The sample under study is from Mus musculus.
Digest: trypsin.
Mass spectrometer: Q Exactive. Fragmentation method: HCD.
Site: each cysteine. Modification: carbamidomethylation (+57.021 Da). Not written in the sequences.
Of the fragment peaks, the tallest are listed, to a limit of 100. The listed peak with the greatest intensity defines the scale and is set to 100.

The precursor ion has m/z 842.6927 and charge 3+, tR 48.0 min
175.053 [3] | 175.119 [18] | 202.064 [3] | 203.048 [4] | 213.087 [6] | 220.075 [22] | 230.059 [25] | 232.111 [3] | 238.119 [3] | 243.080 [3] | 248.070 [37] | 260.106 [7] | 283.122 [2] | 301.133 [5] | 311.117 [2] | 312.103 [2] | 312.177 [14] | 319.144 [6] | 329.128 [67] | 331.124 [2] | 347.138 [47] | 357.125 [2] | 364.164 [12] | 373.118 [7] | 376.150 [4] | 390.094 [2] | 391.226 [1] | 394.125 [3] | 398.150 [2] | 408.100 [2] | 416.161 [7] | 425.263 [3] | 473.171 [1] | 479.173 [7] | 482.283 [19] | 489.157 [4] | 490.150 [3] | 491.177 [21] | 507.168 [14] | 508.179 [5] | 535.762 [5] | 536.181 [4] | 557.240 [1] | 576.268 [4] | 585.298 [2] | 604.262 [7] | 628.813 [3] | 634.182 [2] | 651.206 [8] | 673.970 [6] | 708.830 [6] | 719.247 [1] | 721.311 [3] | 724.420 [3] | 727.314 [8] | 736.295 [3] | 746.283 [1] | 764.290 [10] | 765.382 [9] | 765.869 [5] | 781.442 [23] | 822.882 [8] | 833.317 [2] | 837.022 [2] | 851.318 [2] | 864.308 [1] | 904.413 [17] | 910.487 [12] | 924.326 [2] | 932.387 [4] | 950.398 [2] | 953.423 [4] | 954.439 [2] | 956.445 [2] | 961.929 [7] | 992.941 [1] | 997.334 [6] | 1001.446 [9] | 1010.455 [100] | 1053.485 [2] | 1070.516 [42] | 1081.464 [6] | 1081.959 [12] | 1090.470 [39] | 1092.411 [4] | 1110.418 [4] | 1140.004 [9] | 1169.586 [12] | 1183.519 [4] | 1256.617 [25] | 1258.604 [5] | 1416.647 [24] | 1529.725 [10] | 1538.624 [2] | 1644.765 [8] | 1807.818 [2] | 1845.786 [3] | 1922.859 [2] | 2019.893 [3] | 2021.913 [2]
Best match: CSVCPDYDLCSVCEGK[GG]GLHR, probability 0.99
Elemental formula: C101H160N32O36S4
Share of listed intensity explained: 85%
Bond coverage: 19 of 19
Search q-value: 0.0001
Source protein: Sequestosome-1 (Sqstm1, Q64337)
Residues: 142-161
Residues the ladder does not order: none
Peak identities:
  1010.455 y16(2+)
  329.128 b3-H2O
  347.138 b3
  1070.516 y8
  1090.470 y17(2+)
  248.070 b2
  1256.617 y10
  230.059 b2-H2O
  1416.647 y11
  781.442 y6
  220.075 a2
  491.177 internal-PDYD
  482.283 y4
  175.119 y1
  904.413 y14(2+)
  507.168 b4
  312.177 y2
  910.487 y7
  1081.959 y17-NH3(2+)
  1169.586 y9
  764.290 internal-PDYDLC
  1529.725 y12
  1140.004 y18(2+)
  1001.446 y16-H2O(2+)
  822.882 y13(2+)
  727.314 y17(3+)
  1644.765 y13
  373.118 internal-CPD
  604.262 internal-PDYDL
  260.106 internal-VC
  961.929 y15(2+)
  479.173 a4
  708.830 y11(2+)
  1081.464 y17-H2O(2+)
  213.087 internal-PD
  997.334 b8
  319.144 a3
  535.762 y8(2+)
  376.150 internal-PDY
  489.157 b4-H2O
  1110.418 b9
  953.423 y15-NH3(2+)
  1092.411 b9-H2O
  1183.519 y19(2+)
  536.181 internal-CPDY
  724.420 y5
  425.263 y3
  2019.893 y16
  232.111 internal-VC-CO
  628.813 y10(2+)
  394.125 internal-DYD
  1807.818 y14
  1053.485 y8-NH3
  585.298 y9(2+)
  837.022 p-NH3(3+)
  1922.859 y15
  864.308 b7-H2O
  719.247 b6
  391.226 y6(2+)